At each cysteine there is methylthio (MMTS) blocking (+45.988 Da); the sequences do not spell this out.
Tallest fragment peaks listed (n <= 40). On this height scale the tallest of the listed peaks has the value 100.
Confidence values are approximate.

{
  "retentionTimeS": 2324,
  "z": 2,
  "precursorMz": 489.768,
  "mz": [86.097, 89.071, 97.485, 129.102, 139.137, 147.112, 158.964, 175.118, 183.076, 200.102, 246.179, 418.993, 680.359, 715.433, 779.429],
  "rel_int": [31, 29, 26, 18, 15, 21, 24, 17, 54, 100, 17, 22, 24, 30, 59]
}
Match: AQVVTM[+15.9949]SVK
Estimated confidence: 99%
Monoisotopic mass: 977.5216 Da; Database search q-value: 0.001; Taxon: Saccharomyces cerevisiae; Order taken from the database: A1-Q2, V4-S7
What each peak is: y1 at 147.11, y2 at 246.18, y6 at 680.36, y7 at 779.43, b2 at 200.10, y1-H2O at 129.10, y7-CH4SO at 715.43, b2-NH3 at 183.08

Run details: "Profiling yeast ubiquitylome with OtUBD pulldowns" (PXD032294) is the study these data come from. The sample is from Saccharomyces cerevisiae. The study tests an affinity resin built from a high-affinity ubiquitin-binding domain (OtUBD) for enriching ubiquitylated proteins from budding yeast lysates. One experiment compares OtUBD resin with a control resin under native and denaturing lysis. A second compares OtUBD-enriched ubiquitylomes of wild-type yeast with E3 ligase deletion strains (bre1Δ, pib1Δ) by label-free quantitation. The sample: material: whole cell lysate, affinity pulldown eluate; medium: YPD; time: mid-exponential phase. Protein cleavage by trypsin. The peptides were measured on Q Exactive.